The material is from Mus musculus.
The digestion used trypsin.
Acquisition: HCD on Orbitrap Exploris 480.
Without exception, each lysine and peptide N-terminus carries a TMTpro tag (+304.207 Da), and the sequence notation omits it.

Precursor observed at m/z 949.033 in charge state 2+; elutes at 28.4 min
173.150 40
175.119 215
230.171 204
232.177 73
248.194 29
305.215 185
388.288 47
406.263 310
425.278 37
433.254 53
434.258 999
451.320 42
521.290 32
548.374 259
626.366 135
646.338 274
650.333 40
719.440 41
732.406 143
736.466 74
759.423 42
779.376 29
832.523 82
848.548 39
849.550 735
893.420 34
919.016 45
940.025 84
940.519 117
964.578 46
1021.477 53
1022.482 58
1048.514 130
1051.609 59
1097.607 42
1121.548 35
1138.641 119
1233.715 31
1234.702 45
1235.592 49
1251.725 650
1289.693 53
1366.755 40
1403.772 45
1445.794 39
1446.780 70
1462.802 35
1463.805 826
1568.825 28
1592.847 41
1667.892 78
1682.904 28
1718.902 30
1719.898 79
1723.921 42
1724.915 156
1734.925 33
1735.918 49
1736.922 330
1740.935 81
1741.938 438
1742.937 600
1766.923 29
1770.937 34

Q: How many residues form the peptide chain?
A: Peptide length = 11 residues.

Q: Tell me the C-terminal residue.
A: Arginine, written R.

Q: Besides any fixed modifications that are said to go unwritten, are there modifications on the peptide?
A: No, there is none to report.

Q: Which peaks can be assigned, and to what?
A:
y1 175.119
tag ion 305.215
a1 406.263
b1 434.258
y8(2+) 626.366
b3 646.338
y3-NH3 719.440
y10(2+) 732.406
y3 736.466
b4 759.423
y4-NH3 832.523
y4 849.550
precursor-H2O(2+) 940.025
precursor-NH3(2+) 940.519
y5 964.578
b7 1048.514
y6 1051.609
y7 1138.641
y8-H2O 1233.715
y8-NH3 1234.702
y8 1251.725
y9 1366.755
y10-H2O 1445.794
y10-NH3 1446.780
y10 1463.805

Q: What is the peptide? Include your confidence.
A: EPDLSSDIKER, probability 0.99

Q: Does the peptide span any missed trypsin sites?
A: Cleavage did not occur after K9; the total is 1.

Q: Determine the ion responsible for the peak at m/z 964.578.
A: The peak at m/z 964.578 belongs to y5, i.e. the last 5 residues (DIKER), charge 1+.

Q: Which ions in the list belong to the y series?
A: y1, y3, y4, y5, y6, y7, y8, y9 and y10.

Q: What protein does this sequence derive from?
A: Major urinary protein 11 (Mup11, P04938), residues 142 to 152; it is shared, with other genes numbering 16.